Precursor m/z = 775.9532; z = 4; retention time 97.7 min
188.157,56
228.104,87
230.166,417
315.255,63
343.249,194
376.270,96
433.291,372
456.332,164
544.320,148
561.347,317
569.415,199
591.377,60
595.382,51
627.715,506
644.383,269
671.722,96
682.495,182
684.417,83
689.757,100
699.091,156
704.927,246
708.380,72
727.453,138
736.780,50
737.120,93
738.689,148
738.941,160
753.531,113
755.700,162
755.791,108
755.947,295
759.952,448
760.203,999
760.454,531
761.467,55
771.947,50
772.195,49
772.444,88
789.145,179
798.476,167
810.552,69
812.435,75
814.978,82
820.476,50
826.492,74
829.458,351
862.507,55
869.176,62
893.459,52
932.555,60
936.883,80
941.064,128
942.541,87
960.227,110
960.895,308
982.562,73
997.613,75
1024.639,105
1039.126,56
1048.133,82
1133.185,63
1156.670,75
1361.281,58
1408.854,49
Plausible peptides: {"(tmt)-LLLLAGVDRLDK(tmt)DLTIGQM(ox)QGK(tmt)": "99%"}
Mods: a TMT 6/10/11-plex tag on the N-terminus, a TMT 6/10/11-plex tag on K12, oxidation on M19 and a TMT 6/10/11-plex tag on K22 | Molecular formula: C129[13C]12H245N32[15N]3O39S | Theoretical neutral mass: 3099.8298 Da | Precursor mass error: -14.9 ppm | Explained intensity: 72% | Bond coverage: 17 of 21 | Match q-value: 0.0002 | Protein match: Protein phosphatase methylesterase 1 (Ppme1, Q8BVQ5) | Location: 317-338 | Taxon: Mus musculus | Observed mass: 3099.784 Da | Order not shown by the fragments: V7-D8, R9-D11, K12-D13
Peak assignments: {"whole tag": 230.166, "a1": 315.255, "b1": 343.249, "y1": 376.270, "y2": 433.291, "b2": 456.332, "y3-NH3": 544.320, "y3": 561.347, "b3": 569.415, "b13³⁺": 627.715, "y4-CH4SO": 644.383, "b4": 682.495, "b15³⁺": 699.091, "b11²⁺": 704.927, "y4": 708.380, "b16³⁺": 736.780, "b16³⁺ M+1": 737.120, "b5": 753.531, "b17³⁺": 755.791, "precursor-CH4SO⁴⁺": 759.952, "precursor-CH4SO⁴⁺ M+1": 760.203, "precursor-CH4SO⁴⁺ M+2": 760.454, "y5-CH4SO": 772.444, "b18³⁺": 798.476, "b6": 810.552, "y6-CH4SO": 829.458, "y6": 893.459, "b13-NH3²⁺": 932.555, "b13²⁺": 941.064, "y7-CH4SO": 942.541, "b14²⁺": 997.613, "b8": 1024.639, "b15-H2O²⁺": 1039.126, "b15²⁺": 1048.133, "b17²⁺": 1133.185, "y9-CH4SO": 1156.670, "b11": 1408.854}

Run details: The analysed material came from Mus musculus. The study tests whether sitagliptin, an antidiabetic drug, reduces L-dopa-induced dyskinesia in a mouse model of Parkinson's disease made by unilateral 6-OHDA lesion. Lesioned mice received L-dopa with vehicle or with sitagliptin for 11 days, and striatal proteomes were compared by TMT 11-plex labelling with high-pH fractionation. Conditions of this sample: run type: fraction series; material: striatum; mixed conditions: vehicle + L-dopa and sitagliptin + L-dopa; fraction: fraction 09. Peptides were produced with trypsin as the protease. Tandem mass spectra were obtained on Orbitrap Exploris 240 by means of HCD fragmentation.